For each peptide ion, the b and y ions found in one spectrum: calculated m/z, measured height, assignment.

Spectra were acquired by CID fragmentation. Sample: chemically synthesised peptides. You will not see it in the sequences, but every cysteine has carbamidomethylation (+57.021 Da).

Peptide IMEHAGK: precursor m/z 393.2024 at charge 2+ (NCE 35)
    [147.113, 6] y1
    [204.134, 2] y2
    [206.619, 1] y4++
    [245.132, 15] b2
    [256.120, 2] b4++
    [271.140, 2] y5++
    [275.171, 7] y3
    [291.639, 3] b5++
    [320.150, 2] b6++
    [336.660, 10] y6++
    [374.174, 23] b3
    [412.230, 11] y4
    [511.233, 6] b4
    [541.273, 100] y5
    [582.270, 5] b5
    [639.292, 2] b6
    [672.313, 47] y6

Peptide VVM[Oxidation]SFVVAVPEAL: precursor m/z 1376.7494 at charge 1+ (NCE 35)
    [429.234, 1] y4
    [433.212, 1] b4
    [528.303, 1] y5
    [580.280, 1] b5
    [599.340, 1] y6
    [679.348, 3] b6
    [698.408, 1] y7
    [778.417, 6] b7
    [797.477, 1] y8
    [849.454, 29] b8
    [944.545, 1] y9
    [948.522, 100] b9
    [1031.577, 1] y10
    [1045.575, 1] b10
    [1174.618, 1] b11
    [1178.613, 1] y11
    [1245.655, 10] b12

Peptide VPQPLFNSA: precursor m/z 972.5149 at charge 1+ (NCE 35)
    [291.130, 1] y3
    [325.187, 2] b3
    [422.240, 1] b4
    [438.198, 3] y4
    [535.324, 10] b5
    [551.282, 1] y5
    [648.335, 100] y6
    [682.392, 22] b6
    [776.394, 10] y7
    [796.435, 24] b7
    [873.446, 19] y8
    [883.467, 17] b8

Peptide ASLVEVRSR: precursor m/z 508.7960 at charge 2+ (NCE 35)
    [159.076, 2] b2
    [175.119, 10] y1
    [259.164, 32] y4++
    [262.151, 16] y2
    [272.160, 17] b3
    [323.685, 5] y5++
    [371.229, 8] b4
    [373.219, 17] y6++
    [418.252, 8] y3
    [429.761, 23] y7++
    [473.277, 21] y8++
    [500.271, 100] b5
    [517.320, 29] y4
    [599.340, 2] b6
    [646.363, 29] y5
    [745.432, 17] y6
    [755.441, 13] b7
    [842.473, 19] b8
    [858.516, 2] y7
    [945.548, 1] y8

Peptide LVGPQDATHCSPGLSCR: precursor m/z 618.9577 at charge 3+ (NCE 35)
    [175.119, 1] y1
    [213.160, 4] b2
    [268.136, 1] y4++
    [270.181, 1] b3
    [335.150, 1] y2
    [345.174, 3] y6++
    [367.234, 1] b4
    [388.690, 1] y7++
    [422.182, 2] y3
    [460.235, 1] b9++
    [468.705, 1] y8++
    [495.293, 1] b5
    [535.266, 1] y4
    [537.234, 1] y9++
    [540.251, 2] b10++
    [583.767, 3] b11++
    [587.758, 1] y10++
    [592.287, 2] y5
    [610.320, 4] b6
    [623.277, 1] y11++
    [660.804, 1] b13++
    [680.790, 2] y12++
    [681.357, 1] b7
    [689.340, 5] y6
    [717.346, 1] b14++
    [744.820, 1] y13++
    [760.862, 1] b15++
    [776.372, 1] y7
    [793.346, 6] y14++
    [821.857, 100] y15++
    [871.391, 2] y16++
    [919.463, 1] b9
    [936.403, 1] y8
    [1073.462, 1] y9
    [1079.494, 1] b10
    [1166.526, 1] b11
    [1174.509, 1] y10
    [1245.546, 1] y11
    [1360.573, 1] y12

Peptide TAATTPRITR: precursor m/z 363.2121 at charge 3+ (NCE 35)
    [173.092, 10] b2
    [175.119, 1] y1
    [195.129, 1] y3++
    [244.129, 1] b3
    [273.180, 1] y4++
    [276.167, 1] y2
    [321.706, 1] y5++
    [345.177, 2] b4
    [372.230, 2] y6++
    [389.251, 1] y3
    [406.735, 1] b8++
    [422.754, 6] y7++
    [446.225, 1] b5
    [458.272, 100] y8++
    [493.791, 9] y9++
    [543.277, 1] b6
    [545.352, 1] y4
    [642.405, 1] y5
    [699.378, 1] b7

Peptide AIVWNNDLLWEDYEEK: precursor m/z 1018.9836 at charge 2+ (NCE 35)
    [284.197, 1] b3
    [405.198, 3] y3
    [470.276, 4] b4
    [556.251, 1] y8++
    [568.261, 12] y4
    [584.319, 4] b5
    [670.306, 1] y10++
    [683.288, 26] y5
    [698.362, 3] b6
    [727.328, 1] y11++
    [784.349, 2] y12++
    [812.331, 55] y6
    [813.389, 15] b7
    [877.389, 58] y13++
    [926.923, 34] y14++
    [983.465, 1] y15++
    [998.410, 100] y7
    [1039.557, 13] b9
    [1111.494, 45] y8
    [1224.578, 22] y9
    [1225.636, 21] b10
    [1339.605, 18] y10
    [1354.679, 9] b11
    [1453.648, 21] y11
    [1469.706, 5] b12
    [1567.691, 30] y12
    [1632.769, 5] b13
    [1753.770, 13] y13
    [1761.812, 4] b14
    [1852.839, 1] y14
    [1890.854, 4] b15

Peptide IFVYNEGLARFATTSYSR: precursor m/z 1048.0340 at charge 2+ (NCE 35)
    [360.228, 8] b3
    [425.214, 8] y3
    [512.246, 14] y4
    [523.292, 4] b4
    [544.778, 3] y9++
    [580.296, 4] y10++
    [582.314, 4] b10++
    [613.294, 15] y5
    [637.334, 6] b5
    [665.349, 100] y12++
    [691.367, 1] b12++
    [714.342, 31] y6
    [729.870, 14] y13++
    [766.377, 7] b6
    [785.379, 36] y7
    [792.414, 2] b14++
    [823.398, 5] b7
    [835.930, 2] b15++
    [868.424, 17] y15++
    [917.462, 12] b16++
    [917.958, 12] y16++
    [932.447, 70] y8
    [936.483, 4] b8
    [991.492, 12] y17++
    [1007.520, 9] b9
    [1088.548, 2] y9
    [1159.585, 3] y10
    [1163.621, 27] b10
    [1272.670, 3] y11
    [1310.689, 12] b11
    [1329.691, 13] y12
    [1381.726, 22] b12
    [1458.734, 1] y13
    [1482.774, 12] b13
    [1572.776, 1] y14
    [1583.822, 10] b14
    [1670.854, 6] b15
    [1735.840, 1] y15
    [1833.917, 5] b16
    [1834.908, 9] y16
    [1920.949, 12] b17

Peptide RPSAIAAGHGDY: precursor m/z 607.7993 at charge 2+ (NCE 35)
    [182.081, 1] y1
    [254.161, 4] b2
    [297.108, 1] y2
    [298.679, 1] b6++
    [310.127, 2] y6++
    [334.198, 1] b7++
    [341.193, 1] b3
    [354.130, 1] y3
    [362.709, 1] b8++
    [402.188, 1] y8++
    [412.230, 2] b4
    [431.238, 41] b9++
    [459.749, 30] b10++
    [481.222, 2] y10++
    [491.188, 13] y4
    [517.262, 100] b11++
    [525.314, 13] b5
    [529.749, 1] y11++
    [548.210, 12] y5
    [596.352, 9] b6
    [619.247, 7] y6
    [667.389, 26] b7
    [690.284, 10] y7
    [724.410, 52] b8
    [803.368, 2] y8
    [861.469, 14] b9
    [874.405, 1] y9
    [918.490, 1] b10
    [961.437, 5] y10
    [1033.517, 1] b11
    [1058.490, 5] y11

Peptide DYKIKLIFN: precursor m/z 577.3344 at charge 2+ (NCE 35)
    [279.098, 5] b2
    [280.129, 9] y2
    [324.689, 1] b5++
    [374.242, 1] y6++
    [381.231, 1] b6++
    [393.213, 2] y3
    [407.193, 4] b3
    [438.289, 28] y7++
    [506.297, 7] y4
    [511.308, 33] b8++
    [519.821, 100] y8++
    [520.277, 100] b4
    [634.392, 14] y5
    [648.372, 7] b5
    [747.476, 25] y6
    [761.456, 5] b6
    [874.540, 17] b7
    [875.571, 12] y7
    [1021.608, 5] b8